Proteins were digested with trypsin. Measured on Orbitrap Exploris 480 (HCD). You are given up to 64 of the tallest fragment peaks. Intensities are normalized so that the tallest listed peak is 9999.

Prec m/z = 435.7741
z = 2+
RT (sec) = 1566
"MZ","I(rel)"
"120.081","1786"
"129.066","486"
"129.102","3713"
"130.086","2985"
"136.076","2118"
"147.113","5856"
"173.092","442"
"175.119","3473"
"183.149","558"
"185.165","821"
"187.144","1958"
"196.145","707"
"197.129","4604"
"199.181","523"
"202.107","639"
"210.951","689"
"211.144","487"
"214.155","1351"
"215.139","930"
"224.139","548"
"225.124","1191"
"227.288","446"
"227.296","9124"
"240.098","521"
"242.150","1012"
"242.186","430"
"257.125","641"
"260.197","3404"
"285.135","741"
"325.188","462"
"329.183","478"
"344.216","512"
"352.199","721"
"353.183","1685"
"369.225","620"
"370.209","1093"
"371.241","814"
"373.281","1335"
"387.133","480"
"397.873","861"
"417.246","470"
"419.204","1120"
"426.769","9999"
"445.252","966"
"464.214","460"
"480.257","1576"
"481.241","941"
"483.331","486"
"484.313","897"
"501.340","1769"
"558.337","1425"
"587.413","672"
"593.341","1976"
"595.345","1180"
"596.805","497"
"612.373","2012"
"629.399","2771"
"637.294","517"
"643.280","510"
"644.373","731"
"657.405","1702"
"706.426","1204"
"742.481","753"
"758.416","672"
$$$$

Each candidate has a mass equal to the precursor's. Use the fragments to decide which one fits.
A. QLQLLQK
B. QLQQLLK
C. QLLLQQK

Chosen: B (QLQQLLK). How many b and y ions match? 6 for A, 8 for B and 4 for C.

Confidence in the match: 95%
Labelled peaks:
m/z 147.113: y_1
m/z 260.197: y_2
m/z 373.281: y_3
m/z 501.340: y_4
m/z 629.399: y_5
m/z 742.481: y_6
m/z 242.150: b_2
m/z 370.209: b_3
m/z 129.102: y_1-H2O
m/z 130.086: y_1-NH3
m/z 242.186: y_2-H2O
m/z 483.331: y_4-H2O
m/z 484.313: y_4-NH3
m/z 612.373: y_5-NH3
m/z 224.139: b_2-H2O
m/z 225.124: b_2-NH3
m/z 352.199: b_3-H2O
m/z 353.183: b_3-NH3
m/z 480.257: b_4-H2O
m/z 481.241: b_4-NH3
m/z 593.341: b_5-H2O
m/z 706.426: b_6-H2O
m/z 214.155: a_2
m/z 426.769: parent-H2O(2+)
m/z 257.125: internal QQ